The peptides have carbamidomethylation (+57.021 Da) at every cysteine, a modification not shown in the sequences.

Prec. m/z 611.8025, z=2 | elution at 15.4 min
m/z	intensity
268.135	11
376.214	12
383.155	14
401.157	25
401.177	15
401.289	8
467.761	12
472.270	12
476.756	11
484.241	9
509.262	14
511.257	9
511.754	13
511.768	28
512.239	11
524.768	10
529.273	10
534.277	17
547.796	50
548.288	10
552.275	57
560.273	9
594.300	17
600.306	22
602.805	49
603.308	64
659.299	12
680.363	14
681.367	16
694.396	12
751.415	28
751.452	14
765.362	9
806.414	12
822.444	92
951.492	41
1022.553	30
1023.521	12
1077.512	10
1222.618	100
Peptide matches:
1. EAAEAAKEFEK | 0.99
Chemical formula: C53H83N13O20
Matched intensity: 56%
Bonds covered: 6 of 10
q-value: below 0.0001
Peaks accounted for: [(376.214, "y(6)++"), (383.155, "b(4)-H2O"), (401.177, "b(4)"), (511.768, "y(9)++"), (552.275, "y(4)"), (602.805, "prec-H2O++"), (603.308, "prec-H2O++ M+1"), (680.363, "y(5)"), (751.415, "y(6)"), (822.444, "y(7)"), (951.492, "y(8)"), (1222.618, "prec")]

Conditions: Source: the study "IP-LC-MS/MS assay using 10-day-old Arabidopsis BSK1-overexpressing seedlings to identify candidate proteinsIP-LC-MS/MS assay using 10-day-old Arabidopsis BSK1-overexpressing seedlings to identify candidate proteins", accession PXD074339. The sample was prepared from Arabidopsis thaliana. Recorded for this sample: material: seedlings; time: 10 days; extract: anti-GFP immunoprecipitation. enzyme=trypsin. Which instrument and fragmentation? timsTOF Pro and CID.